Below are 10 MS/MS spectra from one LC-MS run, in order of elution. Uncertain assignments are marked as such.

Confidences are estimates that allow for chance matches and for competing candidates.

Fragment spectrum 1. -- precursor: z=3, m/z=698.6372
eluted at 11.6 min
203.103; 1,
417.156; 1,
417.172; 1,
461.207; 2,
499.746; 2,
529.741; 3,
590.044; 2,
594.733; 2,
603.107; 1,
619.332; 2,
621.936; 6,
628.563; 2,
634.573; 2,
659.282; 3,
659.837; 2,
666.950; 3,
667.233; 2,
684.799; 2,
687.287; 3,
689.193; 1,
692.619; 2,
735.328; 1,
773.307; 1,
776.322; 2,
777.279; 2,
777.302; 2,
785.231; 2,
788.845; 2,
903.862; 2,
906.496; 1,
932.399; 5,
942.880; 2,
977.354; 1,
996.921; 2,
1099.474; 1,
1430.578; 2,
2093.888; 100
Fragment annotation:
ion	m/z
y6	777.28
y8	977.35
y13++	788.85
y16++	932.40
y16+++	621.94
y17++	996.92
b4	417.16
a2	203.10
p	2093.89
Call: TEGETEVKKDEAGENY[+79.9663]SK (85%); else TEGETEVKKDEAGENYS[+79.9663]K (5%)
The peaks do not settle the modification site.
Molecular formula: C83H133N22O39P; Calculated monoisotopic mass: 2092.8838 Da; Share of listed intensity explained: 70%; Observed mass: 2092.890 Da

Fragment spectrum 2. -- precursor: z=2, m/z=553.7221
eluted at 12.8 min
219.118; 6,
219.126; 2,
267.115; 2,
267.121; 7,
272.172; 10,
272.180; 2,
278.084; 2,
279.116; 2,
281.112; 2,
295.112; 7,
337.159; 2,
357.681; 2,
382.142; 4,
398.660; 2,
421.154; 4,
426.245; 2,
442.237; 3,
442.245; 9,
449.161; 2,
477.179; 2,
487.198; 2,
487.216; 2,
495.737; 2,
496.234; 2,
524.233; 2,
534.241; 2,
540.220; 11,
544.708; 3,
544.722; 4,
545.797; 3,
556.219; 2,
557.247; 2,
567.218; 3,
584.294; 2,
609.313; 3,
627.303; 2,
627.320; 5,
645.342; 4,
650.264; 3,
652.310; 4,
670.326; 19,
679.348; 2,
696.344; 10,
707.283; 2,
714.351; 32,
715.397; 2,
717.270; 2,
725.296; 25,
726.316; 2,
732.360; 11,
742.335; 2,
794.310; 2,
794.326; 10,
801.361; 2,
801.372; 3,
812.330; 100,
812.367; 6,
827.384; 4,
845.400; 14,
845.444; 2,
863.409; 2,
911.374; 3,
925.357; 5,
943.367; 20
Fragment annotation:
ion	m/z
y2	272.17
y4	540.22
y6	725.30
y7	812.33
y8	943.37
b2	295.11
b3	382.14
b5	567.22
y4-H3PO4	442.24
y6-H3PO4	627.32
y6-H2O	707.28
y7-H3PO4	714.35
y7-H2O	794.33
y7-H3PO4++	357.68
y8-H3PO4	845.40
y8-H2O	925.36
b4-H2O	421.15
b6-H2O	650.26
a2	267.12
p-H2O++	544.72
Call: YMSGQTS[+79.9663]PR (75%); else YMSGQT[+79.9663]SPR (20%)
The peaks do not settle the modification site.
Observed mass: 1105.430 Da

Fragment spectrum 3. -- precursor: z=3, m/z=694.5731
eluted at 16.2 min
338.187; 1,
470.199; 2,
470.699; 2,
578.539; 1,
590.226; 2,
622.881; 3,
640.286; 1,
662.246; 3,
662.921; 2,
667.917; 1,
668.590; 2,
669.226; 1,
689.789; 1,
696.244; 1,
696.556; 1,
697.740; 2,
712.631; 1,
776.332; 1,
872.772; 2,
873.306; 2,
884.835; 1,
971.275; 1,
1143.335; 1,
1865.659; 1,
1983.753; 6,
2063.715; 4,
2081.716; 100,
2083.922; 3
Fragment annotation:
ion	m/z
y2	338.19
y6	776.33
y7++	470.20
b8	971.28
b10	1143.34
b15++	872.77
y15-NH3++	884.84
b8-H3PO4	873.31
b13-H3PO4++	697.74
p	2081.72
y7++ 13C	470.70
Call: S[+79.9663]EDGYHSDGDYGEHDYR (45%); else SEDGYHS[+79.9663]DGDYGEHDYR (25%); else SEDGY[+79.9663]HSDGDYGEHDYR (15%)
The peaks do not settle the modification site.
Observed mass: 2080.697 Da

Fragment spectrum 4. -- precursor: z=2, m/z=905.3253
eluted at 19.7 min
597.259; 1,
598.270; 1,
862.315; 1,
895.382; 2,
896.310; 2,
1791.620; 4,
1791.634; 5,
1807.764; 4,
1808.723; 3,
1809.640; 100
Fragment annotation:
ion	m/z
b6	597.26
p-H2O++	896.31
p	1809.64
Call: SHSGIDC[+57.0215]S[+79.9663]YVEC[+57.0215]C[+57.0215]R (30%); else SHSGIDC[+57.0215]SY[+79.9663]VEC[+57.0215]C[+57.0215]R (30%); else something unlisted (40%)
The peaks do not settle the modification site.
Observed mass: 1808.636 Da

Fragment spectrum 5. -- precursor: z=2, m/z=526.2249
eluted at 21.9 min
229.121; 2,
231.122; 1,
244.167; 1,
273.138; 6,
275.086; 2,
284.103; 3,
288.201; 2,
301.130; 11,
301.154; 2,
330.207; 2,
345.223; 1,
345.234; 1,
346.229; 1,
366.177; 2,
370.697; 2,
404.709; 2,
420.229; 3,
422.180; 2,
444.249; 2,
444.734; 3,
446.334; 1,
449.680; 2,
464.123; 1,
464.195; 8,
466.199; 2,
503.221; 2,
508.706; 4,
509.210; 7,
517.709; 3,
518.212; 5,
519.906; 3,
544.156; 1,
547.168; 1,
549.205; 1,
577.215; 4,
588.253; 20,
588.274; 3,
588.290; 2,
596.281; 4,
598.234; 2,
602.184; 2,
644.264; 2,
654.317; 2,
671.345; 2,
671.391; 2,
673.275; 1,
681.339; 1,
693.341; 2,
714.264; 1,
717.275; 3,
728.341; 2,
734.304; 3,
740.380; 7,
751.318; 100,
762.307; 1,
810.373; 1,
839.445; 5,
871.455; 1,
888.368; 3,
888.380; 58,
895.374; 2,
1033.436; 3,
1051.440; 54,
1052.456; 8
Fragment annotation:
ion	m/z
y2	288.20
y3	345.22
y4	588.25
y5	751.32
y6	888.38
b2	301.13
b3	464.20
y5-NH3	734.30
a2	273.14
p-NH3++	517.71
p	1051.44
int(YY[+79.9663]G)	464.12
int(HYY[+79.9663])	544.16
Call: YHYY[+79.9663]GIR (50%); else YHYY[+79.9663]GLR (50%)
These differ only by I and L, which have the same mass.
Observed mass: 1050.435 Da

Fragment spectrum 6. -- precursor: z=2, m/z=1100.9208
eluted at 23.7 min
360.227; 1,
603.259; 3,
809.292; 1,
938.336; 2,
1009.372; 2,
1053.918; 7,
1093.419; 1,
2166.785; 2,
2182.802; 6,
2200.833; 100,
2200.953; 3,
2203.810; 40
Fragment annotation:
ion	m/z
y3	360.23
y4	603.26
b6	809.29
b7	938.34
b8	1009.37
p	2200.83
Call: NC[+57.0215]DYQQEADNSC[+57.0215]IY[+79.9663]VNK (85%); else something unlisted (15%)
Molecular formula: C86H130N25O37PS2; Calculated monoisotopic mass: 2199.8238 Da; Share of listed intensity explained: 65%; Observed mass: 2199.827 Da

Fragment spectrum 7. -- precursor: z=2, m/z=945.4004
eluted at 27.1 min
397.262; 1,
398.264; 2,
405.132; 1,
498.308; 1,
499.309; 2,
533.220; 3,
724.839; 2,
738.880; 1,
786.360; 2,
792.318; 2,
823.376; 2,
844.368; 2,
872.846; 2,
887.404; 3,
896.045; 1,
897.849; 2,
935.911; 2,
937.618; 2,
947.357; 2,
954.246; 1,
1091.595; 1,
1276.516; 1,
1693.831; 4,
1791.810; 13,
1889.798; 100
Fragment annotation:
ion	m/z
y3	397.26
y4	498.31
y14++	844.37
b4	405.13
b5	533.22
b8	954.25
p	1889.80
Call: SDDSKS[+79.9663]SS[+79.9663]PELVTHLK (40%); else SDDSKSS[+79.9663]S[+79.9663]PELVTHLK (35%); else SDDSKS[+79.9663]S[+79.9663]SPELVTHLK (15%); else something unlisted (10%)
The peaks do not settle the modification site.
Observed mass: 1888.786 Da

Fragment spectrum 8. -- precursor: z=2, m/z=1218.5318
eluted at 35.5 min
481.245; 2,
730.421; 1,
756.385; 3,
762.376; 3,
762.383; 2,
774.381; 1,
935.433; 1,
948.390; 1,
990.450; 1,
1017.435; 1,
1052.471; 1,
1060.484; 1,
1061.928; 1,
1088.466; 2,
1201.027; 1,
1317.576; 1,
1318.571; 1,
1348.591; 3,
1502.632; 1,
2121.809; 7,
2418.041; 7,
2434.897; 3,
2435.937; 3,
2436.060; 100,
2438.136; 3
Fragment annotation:
ion	m/z
y7	762.38
y13	1348.59
b10	1017.44
b11	1088.47
b15	1502.63
b9-H2O	756.39
p	2436.06
Call: GATGATTTIY[+79.9663]AVEADGDPNAGFEK (50%); else something unlisted (50%)
Observed mass: 2435.049 Da

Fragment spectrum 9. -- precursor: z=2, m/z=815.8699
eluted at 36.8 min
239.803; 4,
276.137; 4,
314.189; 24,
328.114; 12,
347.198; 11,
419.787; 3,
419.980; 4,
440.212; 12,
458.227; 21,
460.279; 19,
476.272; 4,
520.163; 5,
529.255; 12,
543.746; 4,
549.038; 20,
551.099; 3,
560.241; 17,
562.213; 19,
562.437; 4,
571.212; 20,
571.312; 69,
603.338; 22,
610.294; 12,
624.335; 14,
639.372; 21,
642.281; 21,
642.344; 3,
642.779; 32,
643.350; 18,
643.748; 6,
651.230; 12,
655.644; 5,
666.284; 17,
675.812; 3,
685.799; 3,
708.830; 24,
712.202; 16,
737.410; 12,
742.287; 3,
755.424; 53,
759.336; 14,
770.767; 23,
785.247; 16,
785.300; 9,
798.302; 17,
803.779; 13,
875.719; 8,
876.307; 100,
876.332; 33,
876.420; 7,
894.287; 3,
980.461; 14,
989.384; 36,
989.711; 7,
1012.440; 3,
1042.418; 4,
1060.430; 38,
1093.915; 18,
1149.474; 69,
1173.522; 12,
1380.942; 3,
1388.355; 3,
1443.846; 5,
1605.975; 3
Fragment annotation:
ion	m/z
y7	876.31
y8	989.38
y9	1060.43
y10	1173.52
b4	458.23
b5	571.31
b6	642.34
b7	755.42
y9-H2O	1042.42
y11-H2O++	642.28
y11-NH3++	642.78
b4-H2O	440.21
b6-H2O	624.34
b7-H2O	737.41
Call: TDIQIALPSGC[+57.0215]Y[+79.9663]GR (90%)
Molecular formula: C66H108N19O25PS; Calculated monoisotopic mass: 1629.7222 Da; Share of listed intensity explained: 41%; Observed mass: 1629.725 Da

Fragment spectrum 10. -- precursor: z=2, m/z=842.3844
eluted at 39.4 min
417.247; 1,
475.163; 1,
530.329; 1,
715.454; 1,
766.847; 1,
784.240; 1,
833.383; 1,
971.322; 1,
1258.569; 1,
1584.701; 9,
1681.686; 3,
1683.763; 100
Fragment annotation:
ion	m/z
y3	417.25
y4	530.33
y10	1258.57
y13	1584.70
p-H2O++	833.38
p	1683.76
Call: VPDNY[+79.9663]GDEIAIELR (90%)
Molecular formula: C70H111N18O28P; Calculated monoisotopic mass: 1682.7553 Da; Share of listed intensity explained: 93%; Observed mass: 1682.754 Da

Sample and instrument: Source organism: Homo sapiens. Sample details: strain: HEK293T; material: cell lysate; extract: TiO2 phosphopeptide enrichment. Enzyme: trypsin.